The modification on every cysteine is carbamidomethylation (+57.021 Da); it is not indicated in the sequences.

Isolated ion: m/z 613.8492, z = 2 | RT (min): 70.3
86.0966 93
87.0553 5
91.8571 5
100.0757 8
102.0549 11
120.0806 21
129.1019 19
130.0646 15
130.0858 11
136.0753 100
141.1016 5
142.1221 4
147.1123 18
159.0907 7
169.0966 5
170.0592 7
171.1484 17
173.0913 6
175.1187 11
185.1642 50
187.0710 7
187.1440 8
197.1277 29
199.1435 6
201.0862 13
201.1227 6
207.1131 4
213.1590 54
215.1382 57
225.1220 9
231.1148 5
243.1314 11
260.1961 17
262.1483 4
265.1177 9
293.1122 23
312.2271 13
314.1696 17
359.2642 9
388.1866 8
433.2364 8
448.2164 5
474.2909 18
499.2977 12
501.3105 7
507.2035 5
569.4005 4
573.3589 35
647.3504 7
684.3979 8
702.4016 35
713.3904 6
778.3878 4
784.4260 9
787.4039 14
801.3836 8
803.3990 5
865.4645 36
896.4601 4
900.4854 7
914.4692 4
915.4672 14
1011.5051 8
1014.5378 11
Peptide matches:
#1 VLVMAVDGVAPR (0.99)
Monoisotopic mass: 1225.6853 Da
Error: -1.2 ppm
Explained intensity: 27%
Backbone bonds with an ion: 6 of 11
From protein: 5'-3' exoribonuclease 2 (RAT1, Q02792)
Protein positions: 96-107
Organism: Saccharomyces cerevisiae
Neutral mass: 1225.684 Da
Identified fragments: {"Imm-L/I": 86.0966, "b_2": 213.1590, "a_2": 185.1642, "y_9": 915.4672, "b_3": 312.2271, "y_5": 499.2977, "y_1": 175.1187, "y_10": 1014.5378, "y_8": 784.4260, "y_7": 713.3904}

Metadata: The material is from Saccharomyces cerevisiae. Conditions of this sample: strain: S288c (ATCC 204508); material: tryptic digest of whole cells with spiked-in protein digests; spike-in mixture: sample 1. Digestion of the proteins employed trypsin. Tandem mass spectra were obtained on Q Exactive by means of HCD fragmentation.